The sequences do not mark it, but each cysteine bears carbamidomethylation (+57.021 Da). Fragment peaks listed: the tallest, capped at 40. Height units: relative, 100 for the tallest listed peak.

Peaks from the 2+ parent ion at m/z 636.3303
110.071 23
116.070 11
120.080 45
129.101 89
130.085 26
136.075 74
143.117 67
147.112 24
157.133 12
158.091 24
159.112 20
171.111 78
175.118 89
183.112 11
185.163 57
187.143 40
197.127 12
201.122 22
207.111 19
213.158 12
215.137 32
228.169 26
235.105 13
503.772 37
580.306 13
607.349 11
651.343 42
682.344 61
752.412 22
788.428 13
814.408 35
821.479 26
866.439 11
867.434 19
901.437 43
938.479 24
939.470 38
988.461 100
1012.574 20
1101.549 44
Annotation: 175.118 = y1; 580.306 = y4; 651.343 = y5; 814.408 = y6; 901.437 = y7; 988.461 = y8; 1101.549 = y9; 171.111 = b2; 158.091 = y1-NH3; 143.117 = a2; 183.112 = internal LS-H2O; 201.122 = internal LS; 207.111 = internal YA-CO; 235.105 = internal YA; 136.075 = Y immonium
Ranking: {"VALSSYAYLER": "99%"}
Formula: C58H90N14O18
Error: -7.6 ppm
Intensity explained: 49%
Backbone bonds with an ion: 7 of 10
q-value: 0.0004
Source protein: histidine kinase (cvnA2, O86522)
Residues: 277-287
Protein's organism: Streptomyces coelicolor
Observed mass: 1270.646 Da

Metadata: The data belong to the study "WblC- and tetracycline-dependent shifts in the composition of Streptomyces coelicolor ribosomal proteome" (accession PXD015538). Sample species: Streptomyces coelicolor A3(2). Sample conditions: strain: A3(2); material: 70S ribosome fraction; genotype: wblC deletion mutant; treatment: tetracycline; dose: 0.25 µg/ml; time: 2 h. Proteins were digested with trypsin. The peptide ions were fragmented by HCD; the mass spectrometer was Q Exactive.